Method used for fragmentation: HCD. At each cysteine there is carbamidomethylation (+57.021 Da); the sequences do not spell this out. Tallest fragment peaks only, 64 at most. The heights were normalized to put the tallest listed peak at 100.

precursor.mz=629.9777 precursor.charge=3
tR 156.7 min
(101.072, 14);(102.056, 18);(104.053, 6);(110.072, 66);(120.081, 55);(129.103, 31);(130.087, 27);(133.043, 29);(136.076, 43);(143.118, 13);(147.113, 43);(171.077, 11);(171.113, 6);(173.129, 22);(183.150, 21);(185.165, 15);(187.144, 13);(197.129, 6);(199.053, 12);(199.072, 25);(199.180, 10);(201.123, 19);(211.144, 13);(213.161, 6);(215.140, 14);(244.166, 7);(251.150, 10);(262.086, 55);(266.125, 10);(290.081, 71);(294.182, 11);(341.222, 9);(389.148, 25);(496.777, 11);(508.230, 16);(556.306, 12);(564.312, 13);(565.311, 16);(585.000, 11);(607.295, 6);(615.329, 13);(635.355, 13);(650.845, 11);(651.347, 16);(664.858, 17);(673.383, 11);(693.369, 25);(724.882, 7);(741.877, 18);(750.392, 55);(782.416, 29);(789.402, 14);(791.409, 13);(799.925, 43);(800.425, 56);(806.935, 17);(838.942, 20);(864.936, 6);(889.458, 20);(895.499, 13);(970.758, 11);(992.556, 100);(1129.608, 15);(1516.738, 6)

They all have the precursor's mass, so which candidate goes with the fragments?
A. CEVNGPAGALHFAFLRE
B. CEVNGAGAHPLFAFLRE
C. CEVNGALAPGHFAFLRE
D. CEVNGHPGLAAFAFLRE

B, which is CEVNGAGAHPLFAFLRE. The b and y ion matches total 9 for A, 14 for B, 9 for C and 9 for D.

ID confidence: very strong, 99%
Explained peaks:
imm E	102.056
imm H	110.072
imm F	120.081
a1	133.043
PL-CO internal	183.150
PL internal	211.144
a2	262.086
GAH internal	266.125
b2	290.081
b3	389.148
y8²⁺	496.777
y9-H2O²⁺	556.306
y4	564.312
y9²⁺	565.311
y5	635.355
y12²⁺	664.858
y13²⁺	693.369
y14-NH3²⁺	741.877
y14²⁺	750.392
y6	782.416
y15-NH3²⁺	791.409
y15²⁺	799.925
y15²⁺+i	800.425
y7	895.499
y8	992.556
y9	1129.608